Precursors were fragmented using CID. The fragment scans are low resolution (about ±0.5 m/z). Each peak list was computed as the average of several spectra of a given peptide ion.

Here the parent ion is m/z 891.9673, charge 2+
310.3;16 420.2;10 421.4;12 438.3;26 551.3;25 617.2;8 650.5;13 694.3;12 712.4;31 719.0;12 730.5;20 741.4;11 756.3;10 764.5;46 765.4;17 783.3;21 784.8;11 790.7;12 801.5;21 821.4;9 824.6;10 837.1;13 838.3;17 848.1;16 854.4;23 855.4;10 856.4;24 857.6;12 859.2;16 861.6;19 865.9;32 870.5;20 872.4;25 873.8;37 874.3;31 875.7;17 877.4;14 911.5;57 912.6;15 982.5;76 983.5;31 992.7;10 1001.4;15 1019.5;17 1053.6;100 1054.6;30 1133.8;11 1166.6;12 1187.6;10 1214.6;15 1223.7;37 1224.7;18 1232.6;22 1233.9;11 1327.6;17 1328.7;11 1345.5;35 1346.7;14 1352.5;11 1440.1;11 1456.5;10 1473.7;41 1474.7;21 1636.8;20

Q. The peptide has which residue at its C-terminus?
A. Lysine, symbol K.

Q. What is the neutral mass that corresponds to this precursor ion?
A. Neutral mass = 2 × (m/z − 1.00728) = 1781.920 Da.

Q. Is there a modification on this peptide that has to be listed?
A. No reportable modification.

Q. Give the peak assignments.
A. y2 +YK 310.3, y3 +Q 438.3, y4 +L 551.3, y5 +V 650.5, y6 +N 764.5, y7 +F 911.5, y8 +A 982.5, y9 +A 1053.6, y10 +I 1166.6, y11 +G 1223.7, y14(2+) +ESE 784.8, b6 617.2, b7 +I 730.5, b8 +A 801.5, b9 +A 872.4, b10 +F 1019.5, b12 +NV 1232.6, b14 +LQ 1473.7, b15 +Y 1636.8, y3-18 420.2, b7-18 712.4, b8-18 783.3, b9-18 854.4, b10-18 1001.4, b12-18 1214.6, b13-18 1327.6, y6 isotope 765.4, b9-18 isotope 855.4, y7 isotope 912.6, y8 isotope 983.5, y9 isotope 1054.6, y11 isotope 1224.7, b14 isotope 1474.7

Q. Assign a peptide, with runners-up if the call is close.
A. LTESEGIAAFNVLQYK
ID confidence: very high
Also possible: none close

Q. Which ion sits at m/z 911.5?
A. The signal at m/z 911.5 corresponds to y7, namely the last 7 residues (FNVLQYK), charge 1+.

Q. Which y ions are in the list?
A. y2, y3, y4, y5, y6, y7, y8, y9, y10, y11 and y14.

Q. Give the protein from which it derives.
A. Dipeptidyl-peptidase 5 (SPBC1711.12, Q9P778), residues 620 to 635.